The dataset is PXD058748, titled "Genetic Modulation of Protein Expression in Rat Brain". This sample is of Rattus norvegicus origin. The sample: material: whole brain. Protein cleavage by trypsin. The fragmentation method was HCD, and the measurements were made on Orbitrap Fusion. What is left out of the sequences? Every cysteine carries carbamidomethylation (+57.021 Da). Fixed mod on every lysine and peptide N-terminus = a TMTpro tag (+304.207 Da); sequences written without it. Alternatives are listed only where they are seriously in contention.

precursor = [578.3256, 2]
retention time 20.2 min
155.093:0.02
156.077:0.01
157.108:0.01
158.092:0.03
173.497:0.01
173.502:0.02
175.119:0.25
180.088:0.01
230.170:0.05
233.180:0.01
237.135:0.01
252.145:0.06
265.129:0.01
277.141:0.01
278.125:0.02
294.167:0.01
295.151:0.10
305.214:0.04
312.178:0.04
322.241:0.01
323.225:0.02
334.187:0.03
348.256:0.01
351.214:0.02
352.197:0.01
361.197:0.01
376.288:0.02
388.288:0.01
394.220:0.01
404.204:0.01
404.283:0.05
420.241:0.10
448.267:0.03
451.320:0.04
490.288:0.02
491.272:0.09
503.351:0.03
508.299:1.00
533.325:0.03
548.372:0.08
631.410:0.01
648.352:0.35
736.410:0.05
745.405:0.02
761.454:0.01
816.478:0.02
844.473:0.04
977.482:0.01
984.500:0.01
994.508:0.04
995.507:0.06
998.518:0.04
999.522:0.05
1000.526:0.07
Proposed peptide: DIDPVHR, 99%
Calculated monoisotopic mass: 1154.6369 Da; Precursor error: -0.2 ppm; Bonds covered: 6 of 6; Protein's organism: Rattus norvegicus; Neutral mass: 1154.637 Da; Residues whose order the peaks leave open: none
Explained peaks: 157.108: y1-H2O, 158.092: y1-NH3, 175.119: y1, 237.135: internal VH, 294.167: y2-H2O, 295.151: y2-NH3, 305.214: intact tag, 312.178: y2, 334.187: internal PVH, 394.220: y3-NH3, 420.241: b1, 490.288: y4-H2O, 491.272: b6++, 508.299: y4, 533.325: b2, 648.352: b3, 736.410: y6, 745.405: b4, 816.478: a5, 844.473: b5